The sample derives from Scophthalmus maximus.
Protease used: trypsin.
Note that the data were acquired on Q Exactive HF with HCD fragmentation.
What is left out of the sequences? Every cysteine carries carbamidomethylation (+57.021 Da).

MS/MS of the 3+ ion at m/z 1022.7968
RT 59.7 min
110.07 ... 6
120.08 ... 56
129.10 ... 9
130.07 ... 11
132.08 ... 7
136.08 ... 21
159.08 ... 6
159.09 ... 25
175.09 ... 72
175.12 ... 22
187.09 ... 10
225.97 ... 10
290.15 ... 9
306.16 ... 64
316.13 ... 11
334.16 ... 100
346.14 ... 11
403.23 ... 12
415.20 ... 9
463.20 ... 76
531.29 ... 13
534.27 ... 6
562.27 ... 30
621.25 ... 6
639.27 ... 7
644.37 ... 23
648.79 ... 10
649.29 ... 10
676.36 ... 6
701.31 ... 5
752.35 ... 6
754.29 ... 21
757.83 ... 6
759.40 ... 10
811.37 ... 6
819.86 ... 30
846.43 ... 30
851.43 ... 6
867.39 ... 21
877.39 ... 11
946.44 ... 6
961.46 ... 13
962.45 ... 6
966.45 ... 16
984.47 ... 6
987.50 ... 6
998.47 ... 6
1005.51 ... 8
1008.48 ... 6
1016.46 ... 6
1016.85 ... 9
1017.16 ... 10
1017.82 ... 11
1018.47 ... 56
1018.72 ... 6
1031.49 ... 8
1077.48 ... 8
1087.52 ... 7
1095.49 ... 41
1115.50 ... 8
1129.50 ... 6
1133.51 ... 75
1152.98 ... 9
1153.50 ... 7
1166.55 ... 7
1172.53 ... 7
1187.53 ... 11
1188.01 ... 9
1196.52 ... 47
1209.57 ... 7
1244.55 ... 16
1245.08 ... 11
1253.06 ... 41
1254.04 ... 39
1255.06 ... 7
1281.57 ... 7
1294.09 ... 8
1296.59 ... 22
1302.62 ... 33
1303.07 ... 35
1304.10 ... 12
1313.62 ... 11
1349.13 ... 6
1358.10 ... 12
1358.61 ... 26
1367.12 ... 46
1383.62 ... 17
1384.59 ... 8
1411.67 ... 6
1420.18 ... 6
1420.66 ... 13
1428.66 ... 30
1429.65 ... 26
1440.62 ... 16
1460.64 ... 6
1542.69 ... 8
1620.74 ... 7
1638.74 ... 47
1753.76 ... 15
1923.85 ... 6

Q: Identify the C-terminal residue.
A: That is arginine (R).

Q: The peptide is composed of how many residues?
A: It has 27 residues.

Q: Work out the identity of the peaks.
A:
y1+: 175.12
y2+: 290.15
y3+: 403.23
y4+: 531.29
y5+: 644.37
y6+: 759.40
y7+: 846.43
y8+: 961.46
y9+: 1018.47
y10+: 1133.51
y11+: 1296.59
y11++: 648.79
y12+: 1383.62
y13+: 1440.62
y15+: 1638.74
y15++: 819.86
y16+: 1753.76
y16++: 877.39
y18+: 1923.85
y18++: 962.45
y20++: 1095.49
y21++: 1152.98
y22++: 1196.52
y23++: 1253.06
y25++: 1367.12
b2+: 334.16
b3+: 463.20
b4+: 562.27
b11+: 1313.62
b12+: 1428.66
y7-NH3++: 415.20
y10-H2O+: 1115.50
y15-H2O+: 1620.74
y22-NH3++: 1188.01
y23-NH3++: 1244.55
y24-NH3++: 1294.09
y25-H2O++: 1358.10
y25-NH3++: 1358.61
a2+: 306.16
a4+: 534.27
TG internal: 159.08
WE internal: 316.13
PTGSYN[Deamidated] internal: 621.25
immonium H: 110.07
immonium F: 120.08
immonium Y: 136.08
immonium W: 159.09
y11++ isotope: 649.29

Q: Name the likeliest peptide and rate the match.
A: FWEVISDEHGIDPTGSYN[Deamidated]GDSDLQLDR
Estimated confidence: near certain

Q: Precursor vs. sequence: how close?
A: The calculated m/z is 1022.7915, so the error is +5.2 ppm.

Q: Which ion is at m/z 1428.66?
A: For m/z 1428.66, the assignment is b12+: the first 12 residues (FWEVISDEHGID), charge 1+.

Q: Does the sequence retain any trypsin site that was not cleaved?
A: Count: 0.